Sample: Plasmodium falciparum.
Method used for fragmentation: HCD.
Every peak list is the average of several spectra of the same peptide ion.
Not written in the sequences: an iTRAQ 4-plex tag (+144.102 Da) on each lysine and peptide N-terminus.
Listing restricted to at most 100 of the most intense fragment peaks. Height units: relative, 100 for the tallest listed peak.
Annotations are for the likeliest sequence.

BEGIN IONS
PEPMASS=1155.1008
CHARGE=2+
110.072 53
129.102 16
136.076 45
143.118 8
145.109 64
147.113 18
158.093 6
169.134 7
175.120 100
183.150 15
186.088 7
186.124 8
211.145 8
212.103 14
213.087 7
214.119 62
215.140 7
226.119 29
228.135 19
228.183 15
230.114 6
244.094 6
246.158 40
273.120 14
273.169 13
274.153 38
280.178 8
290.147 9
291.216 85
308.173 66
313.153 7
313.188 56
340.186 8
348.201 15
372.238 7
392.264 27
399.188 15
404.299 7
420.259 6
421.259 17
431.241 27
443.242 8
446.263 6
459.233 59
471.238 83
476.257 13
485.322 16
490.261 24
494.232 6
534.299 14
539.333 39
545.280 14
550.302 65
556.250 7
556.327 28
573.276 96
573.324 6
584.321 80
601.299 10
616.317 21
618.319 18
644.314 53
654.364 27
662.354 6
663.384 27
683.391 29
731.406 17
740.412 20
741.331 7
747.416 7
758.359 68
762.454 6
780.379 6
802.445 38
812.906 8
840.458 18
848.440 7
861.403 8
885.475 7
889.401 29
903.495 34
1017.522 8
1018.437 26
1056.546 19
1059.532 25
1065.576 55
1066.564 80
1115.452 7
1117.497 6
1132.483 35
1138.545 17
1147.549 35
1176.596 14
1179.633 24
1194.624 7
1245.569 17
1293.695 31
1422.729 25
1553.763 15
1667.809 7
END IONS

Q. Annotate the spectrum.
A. 291.216: y1 +K, 392.264: y2 +T, 539.333: y3 +F, 654.364: y4 +D, 840.458: y6 +SV, 1065.576: y8 +PQ, 1194.624: y9 +E, 1293.695: y10 +V, 1422.729: y11 +E, 308.173: b1 +Y, 471.238: b2 +Y, 584.321: b3 +I, 683.391: b4 +V, 740.412: b5 +G, 1176.596: y9-H2O, 280.178: a1, 443.242: a2, 556.327: a3, 313.153: int PQS, 136.076: Y immonium, 145.109: whole tag

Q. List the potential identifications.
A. YYIVGFEVEPQSVDFTK [secure, 99%]

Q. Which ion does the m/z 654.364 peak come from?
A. The peak at m/z 654.364 is y4: the last 4 residues (DFTK), charge 1+.

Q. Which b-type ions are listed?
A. b1, b2, b3, b4 and b5.